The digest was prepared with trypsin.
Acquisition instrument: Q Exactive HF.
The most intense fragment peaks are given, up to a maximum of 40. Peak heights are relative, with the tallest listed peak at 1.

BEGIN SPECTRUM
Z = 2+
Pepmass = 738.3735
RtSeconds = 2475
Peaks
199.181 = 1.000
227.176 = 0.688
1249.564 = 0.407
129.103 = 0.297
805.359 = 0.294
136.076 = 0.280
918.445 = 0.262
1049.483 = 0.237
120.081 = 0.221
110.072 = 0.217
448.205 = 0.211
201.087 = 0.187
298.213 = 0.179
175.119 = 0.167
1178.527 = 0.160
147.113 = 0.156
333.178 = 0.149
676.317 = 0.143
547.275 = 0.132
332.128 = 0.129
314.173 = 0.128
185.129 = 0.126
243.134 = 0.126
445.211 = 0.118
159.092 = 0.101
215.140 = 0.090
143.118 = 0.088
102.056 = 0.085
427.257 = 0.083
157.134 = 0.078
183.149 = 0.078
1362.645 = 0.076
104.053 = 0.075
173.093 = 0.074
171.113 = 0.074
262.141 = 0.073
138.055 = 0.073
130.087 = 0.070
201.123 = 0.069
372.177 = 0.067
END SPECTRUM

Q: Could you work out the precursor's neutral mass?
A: By the relation M = (m/z − 1.00728) × 2, M is 1474.732 Da.

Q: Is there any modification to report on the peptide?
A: No, none to report.

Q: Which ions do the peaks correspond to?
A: y1 147.11, y2 262.14, y3 333.18, y4 448.21, y5 547.28, y6 676.32, y7 805.36, y8 918.45, y9 1049.48, y10 1178.53, y11 1249.56, y12 1362.65, b2 227.18, b3 298.21, b4 427.26, y1-18 129.10, y1-17 130.09, a2 199.18, LA-28 internal 157.13, AE-28 internal 173.09, LA internal 185.13, AE internal 201.09, IE-28 internal 215.14, IE internal 243.13, LAE internal 314.17, AEM internal 332.13, IEE internal 372.18, LAEM internal 445.21, imm E 102.06, imm M 104.05

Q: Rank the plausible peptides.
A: ILAEMIEEVDADK [99%]

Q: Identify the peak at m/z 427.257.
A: The peak at m/z 427.257 is assigned to b4, which represents the first 4 residues (ILAE), charge 1+.